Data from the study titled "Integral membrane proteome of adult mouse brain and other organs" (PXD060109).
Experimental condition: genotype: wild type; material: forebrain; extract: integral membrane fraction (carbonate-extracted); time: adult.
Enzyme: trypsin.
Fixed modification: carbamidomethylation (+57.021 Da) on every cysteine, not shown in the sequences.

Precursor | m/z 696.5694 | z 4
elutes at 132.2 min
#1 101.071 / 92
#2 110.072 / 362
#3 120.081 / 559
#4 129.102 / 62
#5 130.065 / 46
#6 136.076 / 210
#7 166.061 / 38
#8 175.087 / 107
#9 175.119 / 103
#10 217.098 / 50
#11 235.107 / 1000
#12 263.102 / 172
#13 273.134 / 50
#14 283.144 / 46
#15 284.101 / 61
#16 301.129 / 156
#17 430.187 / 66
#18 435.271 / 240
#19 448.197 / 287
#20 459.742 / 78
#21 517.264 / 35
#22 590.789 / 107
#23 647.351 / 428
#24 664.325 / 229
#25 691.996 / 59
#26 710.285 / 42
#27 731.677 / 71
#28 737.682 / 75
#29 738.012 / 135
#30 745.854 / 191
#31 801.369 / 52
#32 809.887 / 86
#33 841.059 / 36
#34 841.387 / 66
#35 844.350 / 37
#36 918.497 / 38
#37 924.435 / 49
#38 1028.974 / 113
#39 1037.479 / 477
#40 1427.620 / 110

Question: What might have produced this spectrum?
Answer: DFFYHPETQQYFFDRDPDIFR
Confidence: confident

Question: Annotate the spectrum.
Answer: 101.071 is immonium Q, 110.072 is immonium H, 120.081 is immonium F, 136.076 is immonium Y, 175.119 is y1, 235.107 is a2, 263.102 is b2, 273.134 is internal YH-28, 301.129 is internal YH, 435.271 is y3, 448.197 is internal FYH, 459.742 is y7(2+), 517.264 is y8(2+), 590.789 is y9(2+), 647.351 is y5, 664.325 is y10(2+), 691.996 is y16(3+), 710.285 is b5, 737.682 is y17(3+), 738.012 is y17(3+) iso1, 745.854 is y11(2+), 801.369 is y12-17(2+), 809.887 is y12(2+), 841.059 is y19(3+), 841.387 is y19(3+) iso1, 924.435 is y14(2+), 1028.974 is y16-17(2+), 1037.479 is y16(2+)

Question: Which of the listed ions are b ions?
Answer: b2 and b5.

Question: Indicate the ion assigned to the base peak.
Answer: m/z 235.107 is due to a2, that is, the first 2 residues (DF), charge 1+, minus CO.